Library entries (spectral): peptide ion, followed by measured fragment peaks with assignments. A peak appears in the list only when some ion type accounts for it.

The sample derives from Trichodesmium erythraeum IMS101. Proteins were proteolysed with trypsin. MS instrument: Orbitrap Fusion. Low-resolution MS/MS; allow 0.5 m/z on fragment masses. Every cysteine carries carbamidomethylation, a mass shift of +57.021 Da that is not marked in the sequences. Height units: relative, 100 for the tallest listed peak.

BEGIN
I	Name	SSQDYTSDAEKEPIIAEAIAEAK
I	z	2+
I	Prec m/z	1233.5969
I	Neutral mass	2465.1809
  Ion m/z abundance annotation
=============================
    218.2        35        y2
    418.2       100  b4 or y4
    531.3        30        y5
    563.2        12     b5-18
    564.1        17     b5-17
    602.4        22        y6
    866.4        30     b8-18
    915.4        34        y9
   1224.9        40 prec-18^2
END
Confidence in the match: very strong

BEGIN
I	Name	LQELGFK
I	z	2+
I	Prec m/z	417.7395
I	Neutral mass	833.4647
  Ion m/z abundance annotation
=============================
    129.1        40     y1-18
    147.1        85        y1
    225.1        59     b2-17
    242.2        29        b2
    276.2        13     y2-18
    294.2        45        y2
    351.1       100        y3
    354.2        27     b3-17
    371.1        11        b3
    464.2        84        y4
    593.3        60        y5
    703.4        26     y6-18
    721.4        43        y6
END
Confidence in the match: very strong

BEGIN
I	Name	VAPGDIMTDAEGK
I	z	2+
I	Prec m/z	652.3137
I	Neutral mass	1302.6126
  Ion m/z abundance annotation
=============================
    129.1         8     y1-18
    143.1        21        a2
    147.0         8        y1
    171.1        14        b2
    186.2         8     y2-18
    204.1        35        y2
    315.1         6     y3-18
    333.2        16        y3
    386.2         5     y4-18
    404.2        32        y4
    405.2         8      y4+i
    519.2        29        y5
    520.2         7      y5+i
    567.2        90     y11^2
    602.3         6     y6-18
    620.3        61        y6
    733.3        11     y7-18
    751.4       100        y7
    752.3        34      y7+i
    864.4        38        y8
    865.4        15      y8+i
    979.4        32        y9
    980.4        15      y9+i
   1036.4        98       y10
   1037.4        40     y10+i
   1133.5        21       y11
   1134.5        11     y11+i
END
Confidence in the match: very strong

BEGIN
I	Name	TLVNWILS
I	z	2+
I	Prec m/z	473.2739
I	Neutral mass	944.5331
  Ion m/z abundance annotation
=============================
    159.0        30     imm W
    187.1       100        a2
    197.1        13     b2-18
    215.1        57        b2
    219.1        53        y2
    314.2        18        b3
    410.3        16     b4-18
    428.2        31        b4
    596.3        22     b5-18
    614.2        55        b5
    615.3        26      b5+i
END
Confidence in the match: strong

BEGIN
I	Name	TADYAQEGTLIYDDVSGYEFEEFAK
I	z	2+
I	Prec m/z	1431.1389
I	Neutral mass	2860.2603
  Ion m/z abundance annotation
=============================
    136.1        35     imm Y
    173.2        16        b2
    200.2        22     y2-18
    218.2        25        y2
    270.2        17     b3-18
    288.2       100        b3
    365.2        44        y3
    423.2        42        a4
    433.2        35     b4-18
    451.2        40        b4
    476.3        28     y4-18
    494.3        95        y4
    495.3        24      y4+i
    504.2        47     b5-18
    505.2        16   b5-18+i
    522.2        55        b5
    523.2        16      b5+i
    605.2        31     y5-18
    623.3        54        y5
    632.3        31     b6-18
    633.3        32     b6-17
    650.2        30        b6
    761.3        29     b7-18
    770.4        92        y6
    771.4        37      y6+i
    779.3        30        b7
    780.3        18      b7+i
    881.4        18     y7-18
    899.4        52        y7
    900.4        21      y7+i
    919.3        34     b9-18
   1032.4        28    b10-18
   1062.4        23        y8
   1063.5        18      y8+i
   1119.5        51        y9
   1120.4        30      y9+i
   1206.5        73       y10
   1207.5        37     y10+i
   1305.5        30       y11
   1306.6        20     y11+i
   1420.5        27       y12
   1421.6        21     y12+i
   1535.6        20       y13
   1536.6        16     y13+i
   1698.7        34       y14
   1699.7        29     y14+i
END
Confidence in the match: very strong